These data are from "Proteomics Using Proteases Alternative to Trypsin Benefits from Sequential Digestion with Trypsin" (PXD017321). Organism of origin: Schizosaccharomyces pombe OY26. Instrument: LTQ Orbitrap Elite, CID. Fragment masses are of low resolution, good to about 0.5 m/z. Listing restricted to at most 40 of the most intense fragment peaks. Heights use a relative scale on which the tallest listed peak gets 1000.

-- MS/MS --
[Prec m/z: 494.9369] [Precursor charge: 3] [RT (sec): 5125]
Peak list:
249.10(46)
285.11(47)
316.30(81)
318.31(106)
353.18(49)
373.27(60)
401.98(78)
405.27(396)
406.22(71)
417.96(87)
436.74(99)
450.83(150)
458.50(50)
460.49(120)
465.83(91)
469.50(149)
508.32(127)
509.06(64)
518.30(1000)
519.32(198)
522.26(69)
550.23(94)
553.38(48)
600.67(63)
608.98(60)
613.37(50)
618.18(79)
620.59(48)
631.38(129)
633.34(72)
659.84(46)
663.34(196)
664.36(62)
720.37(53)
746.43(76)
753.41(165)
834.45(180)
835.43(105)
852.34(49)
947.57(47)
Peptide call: EKFYIGNLLRTE [99%]
Elemental formula: C68H107N17O20
Theoretical neutral mass: 1481.7878 Da
Intensity explained: 63%
Bonds covered: 6 of 11
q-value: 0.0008
Organism: Schizosaccharomyces pombe
Observed mass: 1481.789 Da
Interpreted peaks: 249.10: y2+ | 518.30: y4+ | 631.38: y5+ | 316.30: y5++ | 373.27: y6++ | 401.98: y7++ | 458.50: y8++ | 852.34: b7+ | 618.18: b10++ | 550.23: b4-H2O+ | 663.34: b5-H2O+ | 720.37: b6-H2O+ | 834.45: b7-H2O+ | 417.96: b7-H2O++ | 947.57: b8-H2O+ | 608.98: b10-H2O++ | 405.27: y3+ or b3+ | 519.32: y4+ M+1 | 835.43: b7-H2O+ M+1